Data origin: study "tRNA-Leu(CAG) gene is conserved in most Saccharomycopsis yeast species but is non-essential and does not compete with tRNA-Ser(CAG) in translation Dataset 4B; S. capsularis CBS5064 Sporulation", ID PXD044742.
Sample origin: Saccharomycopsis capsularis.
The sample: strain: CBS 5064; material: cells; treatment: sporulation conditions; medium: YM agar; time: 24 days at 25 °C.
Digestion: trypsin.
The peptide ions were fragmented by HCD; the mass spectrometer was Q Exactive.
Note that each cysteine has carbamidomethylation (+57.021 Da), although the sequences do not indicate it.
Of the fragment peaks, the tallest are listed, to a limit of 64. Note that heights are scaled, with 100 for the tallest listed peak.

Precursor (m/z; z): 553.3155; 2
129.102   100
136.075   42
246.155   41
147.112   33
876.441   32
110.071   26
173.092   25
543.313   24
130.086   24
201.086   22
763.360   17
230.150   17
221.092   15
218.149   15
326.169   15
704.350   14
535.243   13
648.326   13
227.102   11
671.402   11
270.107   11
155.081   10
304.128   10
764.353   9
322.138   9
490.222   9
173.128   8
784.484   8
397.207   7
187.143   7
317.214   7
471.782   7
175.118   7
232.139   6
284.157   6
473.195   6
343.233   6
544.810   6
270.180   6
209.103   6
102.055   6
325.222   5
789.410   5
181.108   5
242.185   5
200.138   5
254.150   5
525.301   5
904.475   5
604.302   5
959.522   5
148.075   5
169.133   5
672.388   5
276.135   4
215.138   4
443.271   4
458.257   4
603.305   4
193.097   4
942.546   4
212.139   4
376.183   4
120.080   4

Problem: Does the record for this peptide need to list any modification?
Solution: No modification to report.

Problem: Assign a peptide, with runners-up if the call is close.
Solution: YGTLKPEVAK, probability 99%

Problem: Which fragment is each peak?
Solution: 129.102 -> y1-H2O; 136.075 -> imm Y; 147.112 -> y1; 543.313 -> y5; 130.086 -> y1-NH3; 221.092 -> b2; 218.149 -> y2; 326.169 -> PEV internal; 671.402 -> y6; 304.128 -> b3-H2O; 322.138 -> b3; 784.484 -> y7; 397.207 -> PEVA internal; 317.214 -> y3; 471.782 -> y9^2; 343.233 -> TLK internal; 544.810 -> prec-NH3^2; 102.055 -> imm E; 325.222 -> TLK-H2O internal; 789.410 -> b7; 200.138 -> y2-H2O; 525.301 -> y5-H2O; 959.522 -> b9; 443.271 -> y8^2; 193.097 -> a2; 942.546 -> y9

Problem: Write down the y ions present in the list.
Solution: y1, y2, y3, y5, y6, y7, y8 and y9.

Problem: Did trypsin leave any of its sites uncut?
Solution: It has none.

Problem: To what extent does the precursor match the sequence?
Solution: Taking 553.3162 as the calculated m/z, the error equals -1.3 ppm.